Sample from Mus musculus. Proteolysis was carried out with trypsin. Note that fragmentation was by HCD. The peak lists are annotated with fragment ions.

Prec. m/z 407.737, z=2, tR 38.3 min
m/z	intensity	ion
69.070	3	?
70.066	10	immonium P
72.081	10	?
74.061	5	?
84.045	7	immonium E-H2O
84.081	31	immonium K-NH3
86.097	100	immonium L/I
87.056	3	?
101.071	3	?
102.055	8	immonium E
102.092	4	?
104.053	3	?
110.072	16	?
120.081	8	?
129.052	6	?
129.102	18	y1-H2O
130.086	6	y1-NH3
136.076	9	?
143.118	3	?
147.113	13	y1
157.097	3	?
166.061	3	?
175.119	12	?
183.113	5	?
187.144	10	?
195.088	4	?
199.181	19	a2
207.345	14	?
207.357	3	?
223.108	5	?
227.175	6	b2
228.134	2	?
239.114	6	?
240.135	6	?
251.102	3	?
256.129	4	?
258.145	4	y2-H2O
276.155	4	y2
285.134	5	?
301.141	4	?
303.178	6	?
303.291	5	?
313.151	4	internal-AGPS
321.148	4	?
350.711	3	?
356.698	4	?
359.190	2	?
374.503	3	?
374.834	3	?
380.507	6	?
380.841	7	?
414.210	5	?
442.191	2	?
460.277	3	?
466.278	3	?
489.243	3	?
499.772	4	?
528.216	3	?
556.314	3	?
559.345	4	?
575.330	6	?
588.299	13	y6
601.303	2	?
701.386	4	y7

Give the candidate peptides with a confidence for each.
LLAGPSEK
Conf.: 95%

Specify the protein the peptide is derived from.
Ras association domain-containing protein 1 (Rassf1, Q99MK9), residues 270 to 277.

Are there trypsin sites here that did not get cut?
Missed cleavages: none.

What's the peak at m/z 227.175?
The ion observed at m/z 227.175 is b2. It represents the first 2 residues (LL), charge 1+.

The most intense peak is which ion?
Assignment for m/z 86.097: immonium L/I, i.e. the immonium ion of leucine or isoleucine.